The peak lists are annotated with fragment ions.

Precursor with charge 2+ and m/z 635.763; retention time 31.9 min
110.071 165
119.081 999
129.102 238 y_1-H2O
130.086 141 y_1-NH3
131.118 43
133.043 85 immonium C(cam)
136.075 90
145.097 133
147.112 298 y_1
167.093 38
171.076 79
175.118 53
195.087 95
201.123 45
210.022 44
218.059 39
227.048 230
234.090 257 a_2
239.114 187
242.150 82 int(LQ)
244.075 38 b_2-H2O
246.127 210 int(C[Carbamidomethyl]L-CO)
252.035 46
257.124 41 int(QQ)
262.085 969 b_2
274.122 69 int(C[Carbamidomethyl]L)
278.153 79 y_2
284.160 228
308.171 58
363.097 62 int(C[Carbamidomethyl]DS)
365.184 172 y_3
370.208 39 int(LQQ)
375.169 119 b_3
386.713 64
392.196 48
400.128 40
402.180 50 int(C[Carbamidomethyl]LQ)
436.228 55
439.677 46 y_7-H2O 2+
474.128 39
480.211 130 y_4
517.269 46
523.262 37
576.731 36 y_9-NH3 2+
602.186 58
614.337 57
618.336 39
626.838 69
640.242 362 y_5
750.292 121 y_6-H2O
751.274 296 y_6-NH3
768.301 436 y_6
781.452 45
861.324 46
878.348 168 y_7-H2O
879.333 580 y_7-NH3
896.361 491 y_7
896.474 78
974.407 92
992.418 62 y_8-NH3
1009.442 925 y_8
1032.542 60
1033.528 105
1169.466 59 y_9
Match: TC[Carbamidomethyl]LQQC[Carbamidomethyl]DSMK [firm]
Modifications: carbamidomethylation on C2 and carbamidomethylation on C6
Calculated mass: 1269.5152 Da
Explained intensity: 65%
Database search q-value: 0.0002
Precursor neutral mass: 1269.511 Da

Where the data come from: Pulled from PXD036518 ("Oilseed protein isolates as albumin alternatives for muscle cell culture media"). Sample conditions: organism: Glycine max; material: soybean protein isolate; extract: alkaline extraction, acid precipitation, soluble at pH 7.2, ultrafiltration 3 kDa. The digesting enzyme was trypsin. Data were collected with HCD fragmentation on Orbitrap Exploris 480.